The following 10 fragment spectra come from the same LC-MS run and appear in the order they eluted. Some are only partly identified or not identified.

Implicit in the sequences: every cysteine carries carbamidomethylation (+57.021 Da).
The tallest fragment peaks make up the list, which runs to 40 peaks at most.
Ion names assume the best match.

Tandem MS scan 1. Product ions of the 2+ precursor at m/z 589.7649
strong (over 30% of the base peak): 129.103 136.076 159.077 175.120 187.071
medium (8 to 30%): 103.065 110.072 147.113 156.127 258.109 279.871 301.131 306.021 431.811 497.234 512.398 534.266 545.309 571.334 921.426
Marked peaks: 147.113 is y1; 534.266 is y4; 921.426 is y7; 187.071 is b2; 258.109 is b3; 129.103 is y1-H2O; 159.077 is a2; 301.131 is int(HY); 110.072 is imm(H); 136.076 is imm(Y)
Best hit: DAAYSHHYSK - good, 90%
Molecular formula: C52H71N15O17; Intensity explained: 69%; Source protein: Protein mono-ADP-ribosyltransferase PARP12 (PARP12, Q9H0J9); Position in protein: 600-609; Observed mass: 1177.515 Da; Stretches of unproven order: D1-A2, Y4-H6, H7-S9

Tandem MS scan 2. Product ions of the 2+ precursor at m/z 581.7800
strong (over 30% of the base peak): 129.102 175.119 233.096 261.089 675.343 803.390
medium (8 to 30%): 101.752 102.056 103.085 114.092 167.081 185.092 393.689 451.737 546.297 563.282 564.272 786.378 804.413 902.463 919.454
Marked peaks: 175.119 is y1; 546.297 is y4; 675.343 is y5; 803.390 is y6; 902.463 is y7; 451.737 is y7++; 261.089 is b2; 786.378 is y6-NH3; 393.689 is y6-NH3++; 102.056 is a1; 233.096 is a2
Best hit: EMVQEDQKR - firm, 99%
Molecular formula: C46H79N15O18S; Intensity explained: 67%; Source protein: ADP-ribosylation factor-binding protein GGA1 (GGA1, Q9UJY5); Position in protein: 199-207; Observed mass: 1161.545 Da; Stretches of unproven order: E1-M2, D6-K8

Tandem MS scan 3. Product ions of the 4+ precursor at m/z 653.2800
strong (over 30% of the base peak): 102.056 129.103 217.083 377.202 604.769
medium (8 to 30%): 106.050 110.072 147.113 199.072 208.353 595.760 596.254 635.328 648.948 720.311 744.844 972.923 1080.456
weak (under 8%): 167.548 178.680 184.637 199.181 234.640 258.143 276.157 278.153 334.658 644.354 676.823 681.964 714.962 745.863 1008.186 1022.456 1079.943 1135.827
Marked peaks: nothing assigned
Best hit: no confident match
Observed mass: 2609.091 Da

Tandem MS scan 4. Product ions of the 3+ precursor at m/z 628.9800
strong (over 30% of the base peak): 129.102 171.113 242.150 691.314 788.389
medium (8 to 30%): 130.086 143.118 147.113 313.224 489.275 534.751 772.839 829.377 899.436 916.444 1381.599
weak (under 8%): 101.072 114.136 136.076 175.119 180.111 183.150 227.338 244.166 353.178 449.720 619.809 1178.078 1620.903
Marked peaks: 147.113 is y1; 534.751 is y9++; 1381.599 is y12; 691.314 is y12++; 772.839 is y13++; 829.377 is y14++; 129.102 is y1-H2O; 130.086 is y1-NH3; 101.072 is imm(Q); 136.076 is imm(Y)
Best hit: KVIYPTDSRGEFCGQK - good, 90%
Molecular formula: C82H129N23O26S; Intensity explained: 43%; Source protein: Choline transporter-like protein 2 (SLC44A2, Q8IWA5); Position in protein: 62-77; Observed mass: 1883.918 Da; Stretches of unproven order: K1-V2, P5-D7, S8-Q15

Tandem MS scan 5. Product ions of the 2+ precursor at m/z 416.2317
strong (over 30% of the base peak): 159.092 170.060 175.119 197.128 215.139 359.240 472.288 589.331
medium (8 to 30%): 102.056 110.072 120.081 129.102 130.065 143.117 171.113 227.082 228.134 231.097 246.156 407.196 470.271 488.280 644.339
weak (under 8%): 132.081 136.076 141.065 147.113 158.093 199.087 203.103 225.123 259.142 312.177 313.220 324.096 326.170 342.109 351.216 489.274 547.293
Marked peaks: 175.119 is y1; 246.156 is y2; 359.240 is y3; 488.280 is y4; 589.331 is y5; 158.093 is y1-NH3; 470.271 is y4-H2O; 225.123 is b2-H2O; 326.170 is b3-H2O; 102.056 is a1; 215.139 is a2
Best hit: ELTELAR - good, 90%
Molecular formula: C35H62N10O13; Intensity explained: 36%; Observed mass: 830.449 Da; Stretches of unproven order: E1-L2

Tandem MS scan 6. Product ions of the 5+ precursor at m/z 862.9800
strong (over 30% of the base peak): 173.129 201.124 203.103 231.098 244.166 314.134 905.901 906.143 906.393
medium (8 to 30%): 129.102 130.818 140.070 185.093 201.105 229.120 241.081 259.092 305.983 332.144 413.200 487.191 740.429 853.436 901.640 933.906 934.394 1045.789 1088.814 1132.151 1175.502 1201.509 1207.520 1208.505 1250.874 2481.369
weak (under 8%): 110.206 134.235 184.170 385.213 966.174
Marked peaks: nothing assigned
Best hit: not identified
Observed mass: 4309.864 Da

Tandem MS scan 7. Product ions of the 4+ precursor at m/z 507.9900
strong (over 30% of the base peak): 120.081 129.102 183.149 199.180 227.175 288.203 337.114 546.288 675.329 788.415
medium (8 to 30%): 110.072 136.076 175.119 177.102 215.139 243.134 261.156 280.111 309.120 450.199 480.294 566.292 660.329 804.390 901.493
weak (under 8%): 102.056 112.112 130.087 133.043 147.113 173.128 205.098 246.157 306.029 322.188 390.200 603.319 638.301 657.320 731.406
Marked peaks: nothing assigned
Best hit: not identified
Observed mass: 2027.931 Da

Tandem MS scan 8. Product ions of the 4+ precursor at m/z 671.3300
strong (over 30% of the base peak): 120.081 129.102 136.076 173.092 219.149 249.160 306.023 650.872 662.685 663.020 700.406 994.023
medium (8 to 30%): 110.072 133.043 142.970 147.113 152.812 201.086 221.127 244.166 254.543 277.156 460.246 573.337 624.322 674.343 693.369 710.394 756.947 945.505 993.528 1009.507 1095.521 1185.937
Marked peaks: nothing assigned
Best hit: unknown
Observed mass: 2681.291 Da

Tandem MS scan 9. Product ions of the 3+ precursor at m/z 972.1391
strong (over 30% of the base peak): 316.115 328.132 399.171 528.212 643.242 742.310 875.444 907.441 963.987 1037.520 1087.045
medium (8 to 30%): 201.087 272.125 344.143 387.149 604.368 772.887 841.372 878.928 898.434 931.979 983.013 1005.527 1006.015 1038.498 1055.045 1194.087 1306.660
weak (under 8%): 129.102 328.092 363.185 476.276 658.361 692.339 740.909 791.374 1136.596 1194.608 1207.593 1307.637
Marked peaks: nothing assigned
Best hit: unknown
Observed mass: 2913.395 Da

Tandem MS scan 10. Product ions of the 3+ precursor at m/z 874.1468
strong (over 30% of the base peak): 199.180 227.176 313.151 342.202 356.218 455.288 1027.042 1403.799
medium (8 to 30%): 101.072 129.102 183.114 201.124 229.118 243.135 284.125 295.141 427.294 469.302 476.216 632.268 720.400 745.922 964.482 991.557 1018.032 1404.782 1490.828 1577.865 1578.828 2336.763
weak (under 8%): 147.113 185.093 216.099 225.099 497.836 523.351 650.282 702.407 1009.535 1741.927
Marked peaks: 147.113 is y1; 720.400 is y6; 991.557 is y9; 1403.799 is y13; 702.407 is y13++; 1490.828 is y14; 745.922 is y14++; 1577.865 is y15; 1027.042 is y19++; 227.176 is b2; 356.218 is b3; 455.288 is b4; 129.102 is y1-H2O; 1018.032 is y19-H2O++; 199.180 is a2; 427.294 is a4; 183.114 is int(TV-H2O); 185.093 is int(PS); 201.124 is int(TV); 216.099 is int(SQ); 229.118 is int(EV); 243.135 is int(LE); 295.141 is int(PSQ-H2O); 313.151 is int(PSQ); 342.202 is int(LEV); 476.216 is int(PSQY); 650.282 is int(PSQYSS); 101.072 is imm(Q)
Best hit: LLEVIPSQYSSPTTIATVMNLSKK - good, 90%
Molecular formula: C117H198N28O37S; Intensity explained: 86%; Source protein: Peroxisomal bifunctional enzyme (EHHADH, Q08426); Position in protein: 442-465; Observed mass: 2619.419 Da; Stretches of unproven order: P6-Y9, P12-I15, A16-V18, M19-K23

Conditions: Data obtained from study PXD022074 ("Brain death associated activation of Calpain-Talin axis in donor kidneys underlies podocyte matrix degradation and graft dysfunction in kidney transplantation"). Sample origin: Homo sapiens. Conditions of this sample: run type: fraction series; material: kidney cortex biopsy, pooled; fraction: gel slice 10. The digesting enzyme was trypsin. Measured on Q Exactive HF.